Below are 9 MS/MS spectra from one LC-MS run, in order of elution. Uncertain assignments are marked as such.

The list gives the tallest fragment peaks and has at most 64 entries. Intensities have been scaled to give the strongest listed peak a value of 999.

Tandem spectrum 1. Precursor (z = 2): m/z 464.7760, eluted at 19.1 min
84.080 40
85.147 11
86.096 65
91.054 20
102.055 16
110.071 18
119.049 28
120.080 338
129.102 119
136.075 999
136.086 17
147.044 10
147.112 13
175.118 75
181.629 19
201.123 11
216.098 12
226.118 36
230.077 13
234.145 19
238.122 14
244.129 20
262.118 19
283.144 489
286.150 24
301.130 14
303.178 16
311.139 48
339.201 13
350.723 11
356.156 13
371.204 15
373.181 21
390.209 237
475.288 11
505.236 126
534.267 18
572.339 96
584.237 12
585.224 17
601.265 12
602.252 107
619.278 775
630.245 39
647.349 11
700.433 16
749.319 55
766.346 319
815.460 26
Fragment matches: K-NH3 immonium at 84.080; L/I immonium at 86.096; y1-H2O at 129.102; y1 at 147.112; a2 at 201.123; y2 at 234.145; b3-H2O at 339.201; y7 2+ at 350.723; y5 at 475.288; y6 at 572.339; y7 at 700.433; y8 at 815.460
Peptide: IDKPGALSK
Reliability: 90%
Monoisotopic mass: 927.5389 Da
Precursor mass error: -1.6 ppm
Bond coverage: 6 of 8

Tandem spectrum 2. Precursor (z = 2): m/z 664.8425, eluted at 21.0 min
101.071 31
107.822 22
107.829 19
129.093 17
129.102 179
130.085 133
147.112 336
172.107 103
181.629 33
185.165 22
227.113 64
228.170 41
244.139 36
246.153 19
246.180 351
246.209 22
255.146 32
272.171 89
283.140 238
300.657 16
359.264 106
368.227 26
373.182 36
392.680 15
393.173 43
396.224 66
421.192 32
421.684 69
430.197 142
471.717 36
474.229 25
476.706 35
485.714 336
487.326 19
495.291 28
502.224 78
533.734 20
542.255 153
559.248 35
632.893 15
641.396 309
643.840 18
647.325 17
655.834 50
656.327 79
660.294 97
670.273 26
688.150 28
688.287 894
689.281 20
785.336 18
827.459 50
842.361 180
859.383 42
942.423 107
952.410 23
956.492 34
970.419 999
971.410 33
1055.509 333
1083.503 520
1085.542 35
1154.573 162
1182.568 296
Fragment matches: Q immonium at 101.071; y1-H2O at 129.102; y1-NH3 at 130.085; y1 at 147.112; b2-NH3 at 227.113; y2-H2O at 228.170; b2 at 244.139; y2 at 246.180; internal PGQ at 283.140; y3 at 359.264; b3 at 373.182; b7 2+ at 393.173; internal PGQI at 396.224; b8 2+ at 421.684; a4 at 474.229; b9-H2O 2+ at 476.706; b9 2+ at 485.714; y4 at 487.326; internal PGQIV at 495.291; b4 at 502.224; b10 2+ at 542.255; b5 at 559.248; y6 at 641.396; precursor-H2O 2+ at 655.834; precursor-NH3 2+ at 656.327; a6 at 660.294; b6-H2O at 670.273; b6 at 688.287; b7 at 785.336; y8 at 827.459; b8 at 842.361; a9 at 942.423; b9-H2O at 952.410; y9 at 956.492; b9 at 970.419; a10 at 1055.509; b10 at 1083.503; y10 at 1085.542; a11 at 1154.573; b11 at 1182.568
Peptide: SREEGEPGQIVK
Reliability: 99%
Monoisotopic mass: 1327.6732 Da
Precursor mass error: -2.1 ppm
Bond coverage: 10 of 11

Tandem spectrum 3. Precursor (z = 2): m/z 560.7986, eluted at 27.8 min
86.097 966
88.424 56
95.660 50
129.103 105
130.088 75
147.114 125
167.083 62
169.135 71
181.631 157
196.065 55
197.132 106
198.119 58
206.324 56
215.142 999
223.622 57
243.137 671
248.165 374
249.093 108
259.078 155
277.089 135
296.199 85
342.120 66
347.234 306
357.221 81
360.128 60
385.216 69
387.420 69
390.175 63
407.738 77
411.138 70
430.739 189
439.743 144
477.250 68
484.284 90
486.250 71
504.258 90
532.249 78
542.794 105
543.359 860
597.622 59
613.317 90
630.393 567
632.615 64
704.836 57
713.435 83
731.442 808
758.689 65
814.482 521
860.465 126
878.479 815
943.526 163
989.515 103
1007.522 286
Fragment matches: L/I immonium at 86.097; y1-H2O at 129.103; y1-NH3 at 130.088; y1 at 147.114; internal PV-CO at 169.135; internal PV at 197.132; a2 at 215.142; b2 at 243.137; y2 at 248.165; internal M[Oxidation]T at 249.093; internal EM[Oxidation]-H2O at 259.078; internal EM[Oxidation] at 277.089; internal PVV at 296.199; y3 at 347.234; y7-H2O 2+ at 357.221; internal TSPV at 385.216; b3 at 390.175; y8-H2O 2+ at 430.739; y8 2+ at 439.743; y5 at 543.359; y6 at 630.393; y7-H2O at 713.435; y7 at 731.442; y8-CH4SO at 814.482; y8-H2O at 860.465; y8 at 878.479; y9-CH4SO at 943.526; y9-H2O at 989.515; y9 at 1007.522
Peptide: IEM[Oxidation]TSPVVTK
Reliability: 99%
Monoisotopic mass: 1119.5846 Da
Precursor mass error: -1.7 ppm
Bond coverage: 8 of 9

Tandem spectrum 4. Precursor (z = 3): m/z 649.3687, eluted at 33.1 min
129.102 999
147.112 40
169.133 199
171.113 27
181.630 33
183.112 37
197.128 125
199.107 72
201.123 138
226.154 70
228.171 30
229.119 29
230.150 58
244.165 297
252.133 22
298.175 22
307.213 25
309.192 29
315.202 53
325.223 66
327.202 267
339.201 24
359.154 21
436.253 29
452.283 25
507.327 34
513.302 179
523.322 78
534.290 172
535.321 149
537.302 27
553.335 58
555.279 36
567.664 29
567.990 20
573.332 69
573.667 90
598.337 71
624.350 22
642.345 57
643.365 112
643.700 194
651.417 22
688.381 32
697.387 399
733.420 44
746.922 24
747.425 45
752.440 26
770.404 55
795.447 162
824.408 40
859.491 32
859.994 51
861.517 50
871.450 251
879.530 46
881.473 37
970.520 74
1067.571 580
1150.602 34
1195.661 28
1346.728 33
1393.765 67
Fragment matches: y1-H2O at 129.102; y1 at 147.112; internal PV-CO at 169.133; internal PT-CO at 171.113; internal PV at 197.128; internal PT at 199.107; a2 at 201.123; y2-H2O at 226.154; internal VK at 228.171; b2 at 229.119; internal TK at 230.150; y2 at 244.165; y3-NH3 at 298.175; internal PTK-H2O at 309.192; y3 at 315.202; internal VKP at 325.223; internal PTK at 327.202; b3-H2O at 339.201; internal TQE at 359.154; b4-H2O at 436.253; y5 at 513.302; internal PVPTK at 523.322; y10 2+ at 534.290; b5-H2O at 535.321; b5 at 553.335; internal PVTQE at 555.279; y16 3+ at 573.332; y16 3+ M+1 at 573.667; y11 2+ at 598.337; y6 at 642.345; precursor-H2O 3+ at 643.365; precursor-NH3 3+ at 643.700; y13-H2O 2+ at 688.381; y13 2+ at 697.387; b7-H2O at 733.420; y14 2+ at 746.922; y7 at 770.404; y15 2+ at 795.447; y16 2+ at 859.491; y16 2+ M+1 at 859.994; b8-H2O at 861.517; y8 at 871.450; b8 at 879.530; y9 at 970.520; y10 at 1067.571; y11 at 1195.661; y13 at 1393.765
Peptide: EVKPVPTKPVTQEPTAPK
Reliability: 99%
Monoisotopic mass: 1945.0884 Da
Precursor mass error: -2.1 ppm
Bond coverage: 14 of 17

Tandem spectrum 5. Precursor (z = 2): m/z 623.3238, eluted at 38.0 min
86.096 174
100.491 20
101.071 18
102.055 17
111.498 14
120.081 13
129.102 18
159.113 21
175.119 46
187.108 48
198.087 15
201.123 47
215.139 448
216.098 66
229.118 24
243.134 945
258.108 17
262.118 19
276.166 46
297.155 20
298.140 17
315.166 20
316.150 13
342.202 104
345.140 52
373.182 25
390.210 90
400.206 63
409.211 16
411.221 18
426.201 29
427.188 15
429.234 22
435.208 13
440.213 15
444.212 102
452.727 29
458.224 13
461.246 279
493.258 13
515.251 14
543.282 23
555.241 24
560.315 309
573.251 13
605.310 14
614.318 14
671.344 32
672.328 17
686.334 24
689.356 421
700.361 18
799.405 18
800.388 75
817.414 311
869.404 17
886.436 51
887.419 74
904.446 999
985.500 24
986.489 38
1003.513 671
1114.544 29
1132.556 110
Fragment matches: L/I immonium at 86.096; Q immonium at 101.071; E immonium at 102.055; internal VS-CO at 159.113; y1 at 175.119; internal VS at 187.108; internal SQ-H2O at 198.087; internal EV-CO at 201.123; a2 at 215.139; internal SQ at 216.098; internal EV at 229.118; b2 at 243.134; internal QE at 258.108; y2 at 276.166; internal VSQ-H2O at 297.155; internal EVS-H2O at 298.140; internal VSQ at 315.166; internal EVS at 316.150; b3 at 342.202; internal SQE at 345.140; y3-NH3 at 373.182; y3 at 390.210; y7-H2O 2+ at 400.206; y7 2+ at 409.211; b4-H2O at 411.221; b4 at 429.234; y8 2+ at 452.727; y4 at 461.246; y9-H2O 2+ at 493.258; y5 at 560.315; precursor-H2O 2+ at 614.318; y6-H2O at 671.344; y6-NH3 at 672.328; b6 at 686.334; y6 at 689.356; y7-H2O at 799.405; y7-NH3 at 800.388; y7 at 817.414; y8-H2O at 886.436; y8-NH3 at 887.419; y8 at 904.446; y9-H2O at 985.500; y9-NH3 at 986.489; y9 at 1003.513; y10-H2O at 1114.544; y10 at 1132.556
Peptide: IEVSQEVANTR
Reliability: 99%
Monoisotopic mass: 1244.6361 Da
Precursor mass error: -2.4 ppm
Bond coverage: 10 of 10

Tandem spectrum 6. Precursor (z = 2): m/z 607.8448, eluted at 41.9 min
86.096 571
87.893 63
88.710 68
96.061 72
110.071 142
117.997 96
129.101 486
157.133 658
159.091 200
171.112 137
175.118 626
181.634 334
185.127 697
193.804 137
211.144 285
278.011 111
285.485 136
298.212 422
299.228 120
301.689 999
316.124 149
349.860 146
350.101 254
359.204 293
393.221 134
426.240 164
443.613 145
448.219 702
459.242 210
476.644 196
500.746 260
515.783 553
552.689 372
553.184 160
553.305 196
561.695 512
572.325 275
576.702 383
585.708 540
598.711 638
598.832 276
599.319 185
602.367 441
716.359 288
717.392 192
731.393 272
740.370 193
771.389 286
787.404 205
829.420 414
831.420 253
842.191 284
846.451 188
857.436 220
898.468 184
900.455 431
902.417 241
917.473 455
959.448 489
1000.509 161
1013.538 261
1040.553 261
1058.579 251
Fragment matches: L/I immonium at 86.096; a2 at 157.133; y1 at 175.118; b2 at 185.127; b3 at 298.212; y5 2+ at 301.689; y6 2+ at 359.204; y8 2+ at 459.242; y9 2+ at 515.783; y10 2+ at 572.325; precursor-H2O 2+ at 598.832; precursor-NH3 2+ at 599.319; y5 at 602.367; y6 at 717.392; b8 at 771.389; y7-NH3 at 829.420; y7 at 846.451; y8-NH3 at 900.455; y8 at 917.473; y9-NH3 at 1013.538; b10 at 1040.553
Peptide: ALLAEDASLRR
Reliability: 99%
Monoisotopic mass: 1213.6779 Da
Precursor mass error: -2.3 ppm
Bond coverage: 8 of 10

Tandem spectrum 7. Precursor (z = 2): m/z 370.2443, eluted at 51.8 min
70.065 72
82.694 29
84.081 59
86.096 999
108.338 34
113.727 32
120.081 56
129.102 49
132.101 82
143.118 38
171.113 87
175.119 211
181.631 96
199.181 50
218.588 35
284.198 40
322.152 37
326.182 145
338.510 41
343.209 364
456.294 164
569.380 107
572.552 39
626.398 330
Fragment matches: P immonium at 70.065; L/I immonium at 86.096; a2 at 143.118; b2 at 171.113; y1 at 175.119; b3 at 284.198; y3-NH3 at 326.182; y3 at 343.209; y4 at 456.294; y5 at 569.380; y6 at 626.398
Peptide: LGLLPAR
Reliability: 99%
Monoisotopic mass: 738.4752 Da
Precursor mass error: -1.6 ppm
Bond coverage: 5 of 6

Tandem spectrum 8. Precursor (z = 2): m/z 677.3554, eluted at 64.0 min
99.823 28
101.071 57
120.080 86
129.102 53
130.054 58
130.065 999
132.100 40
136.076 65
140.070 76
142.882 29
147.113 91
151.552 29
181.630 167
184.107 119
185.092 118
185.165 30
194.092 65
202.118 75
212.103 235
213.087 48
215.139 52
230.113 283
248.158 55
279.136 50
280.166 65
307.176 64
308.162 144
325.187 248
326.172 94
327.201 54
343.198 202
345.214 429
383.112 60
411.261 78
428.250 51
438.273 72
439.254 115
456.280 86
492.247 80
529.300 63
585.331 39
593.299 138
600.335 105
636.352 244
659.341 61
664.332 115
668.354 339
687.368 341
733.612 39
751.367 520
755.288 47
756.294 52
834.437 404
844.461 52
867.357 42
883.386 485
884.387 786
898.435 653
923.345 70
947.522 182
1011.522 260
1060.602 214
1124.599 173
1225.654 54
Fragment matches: a1 at 101.071; F immonium at 120.080; y1-H2O at 129.102; y1 at 147.113; a2 at 202.118; b2-H2O at 212.103; b2-NH3 at 213.087; internal TL at 215.139; b2 at 230.113; y2 at 248.158; b3-H2O at 325.187; b3-NH3 at 326.172; y3-H2O at 327.201; b3 at 343.198; y3 at 345.214; y4-CH4SO at 428.250; b4-H2O at 438.273; b4-NH3 at 439.254; b4 at 456.280; y4 at 492.247; y5-CH4SO at 529.300; b5-H2O at 585.331; y5 at 593.299; y6-CH4SO at 600.335; y6 at 664.332; precursor-H2O 2+ at 668.354; y7-CH4SO at 687.368; y7 at 751.367; y8-CH4SO at 834.437; b8-H2O at 844.461; y8 at 898.435; y9-CH4SO at 947.522; y9 at 1011.522; y10-CH4SO at 1060.602; y10 at 1124.599; y11 at 1225.654
Peptide: QTLLFSATM[Oxidation]PTK
Reliability: 99%
Monoisotopic mass: 1352.7010 Da
Precursor mass error: -3.5 ppm
Bond coverage: 11 of 11

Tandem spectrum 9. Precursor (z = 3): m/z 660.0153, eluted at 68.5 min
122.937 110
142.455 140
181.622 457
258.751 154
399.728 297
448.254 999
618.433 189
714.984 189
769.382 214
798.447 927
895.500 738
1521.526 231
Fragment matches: y7 2+ at 399.728; y8 2+ at 448.254; b8 at 769.382; y7 at 798.447; y8 at 895.500
Peptide: LAEGQNGVISNPPVVDNVR
Reliability: 60%

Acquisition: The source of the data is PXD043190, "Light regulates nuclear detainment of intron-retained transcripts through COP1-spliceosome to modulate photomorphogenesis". The sample was obtained from Arabidopsis thaliana. Experimental condition: genotype: DCS2 overexpression (YFP tag); treatment: immunoprecipitation bait DCS2 (YFP tag). Proteolysis was carried out with trypsin. Data were collected with HCD fragmentation on Orbitrap Fusion.